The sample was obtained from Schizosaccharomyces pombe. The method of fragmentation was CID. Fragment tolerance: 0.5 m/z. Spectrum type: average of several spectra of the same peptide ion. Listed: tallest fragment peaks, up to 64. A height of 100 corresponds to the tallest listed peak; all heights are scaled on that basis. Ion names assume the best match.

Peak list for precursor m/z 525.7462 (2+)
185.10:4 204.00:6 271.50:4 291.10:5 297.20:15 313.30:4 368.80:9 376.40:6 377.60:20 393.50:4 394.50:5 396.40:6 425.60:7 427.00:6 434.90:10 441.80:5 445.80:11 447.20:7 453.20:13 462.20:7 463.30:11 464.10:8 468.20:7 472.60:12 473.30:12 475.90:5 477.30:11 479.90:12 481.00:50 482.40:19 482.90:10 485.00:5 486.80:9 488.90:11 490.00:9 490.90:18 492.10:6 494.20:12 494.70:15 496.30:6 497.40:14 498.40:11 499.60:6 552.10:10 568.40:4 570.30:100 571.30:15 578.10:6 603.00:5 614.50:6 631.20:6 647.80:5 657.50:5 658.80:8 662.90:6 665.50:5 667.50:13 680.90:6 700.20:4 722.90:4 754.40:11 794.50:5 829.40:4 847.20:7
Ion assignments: {"y5": 473.30, "y6 +P": 570.30, "y8 +PS": 754.40, "y9^2+ +N": 434.90, "b3 +Q(pyro)AN": 297.20, "b5-H2O": 463.30, "b9-H2O": 829.40, "a5": 453.20, "y6 isotope": 571.30}
Peptide call: Q(pyro)ANPSPPGDGK
Posterior probability: 99%
Mods: cyclisation to pyroglutamate on Q1
Chemical formula: C44H67N13O17
Bond coverage: 4 of 10
Organism: Schizosaccharomyces pombe